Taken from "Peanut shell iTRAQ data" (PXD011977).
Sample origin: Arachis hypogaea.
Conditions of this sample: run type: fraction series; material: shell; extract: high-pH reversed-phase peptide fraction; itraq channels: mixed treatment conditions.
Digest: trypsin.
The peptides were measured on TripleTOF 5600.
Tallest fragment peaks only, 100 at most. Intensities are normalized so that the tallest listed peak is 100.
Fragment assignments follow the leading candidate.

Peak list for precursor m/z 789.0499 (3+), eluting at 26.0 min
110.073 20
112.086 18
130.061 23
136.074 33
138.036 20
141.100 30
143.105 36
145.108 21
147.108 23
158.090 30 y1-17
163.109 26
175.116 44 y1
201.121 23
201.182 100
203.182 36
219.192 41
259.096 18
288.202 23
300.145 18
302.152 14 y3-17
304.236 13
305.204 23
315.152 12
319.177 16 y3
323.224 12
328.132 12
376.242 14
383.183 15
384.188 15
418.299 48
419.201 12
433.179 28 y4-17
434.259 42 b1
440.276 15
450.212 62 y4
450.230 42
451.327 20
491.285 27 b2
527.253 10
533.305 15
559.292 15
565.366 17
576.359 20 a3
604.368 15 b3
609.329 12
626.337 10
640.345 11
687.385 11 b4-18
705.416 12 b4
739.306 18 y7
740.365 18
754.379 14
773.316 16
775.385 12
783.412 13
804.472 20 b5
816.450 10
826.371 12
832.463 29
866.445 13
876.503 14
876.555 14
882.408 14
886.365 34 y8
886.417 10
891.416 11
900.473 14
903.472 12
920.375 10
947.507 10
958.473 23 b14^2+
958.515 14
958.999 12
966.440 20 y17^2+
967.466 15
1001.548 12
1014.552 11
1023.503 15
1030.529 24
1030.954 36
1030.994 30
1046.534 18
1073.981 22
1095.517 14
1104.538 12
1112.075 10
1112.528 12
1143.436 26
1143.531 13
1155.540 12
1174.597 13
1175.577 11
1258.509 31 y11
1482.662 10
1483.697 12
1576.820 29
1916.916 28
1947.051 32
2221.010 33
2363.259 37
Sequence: [iTRAQ8plex]-EGLTVFRDQEFSSDMGSR
Est. probability: 99%
Modifications: an iTRAQ 8-plex tag on the N-terminus; Theoretical neutral mass: 2364.1323 Da; Share of listed intensity explained: 22%; Backbone bonds with an ion: 11 of 17; Order not fixed by the main ion series: F6-R7, D8-E10, S12-D14, G16-S17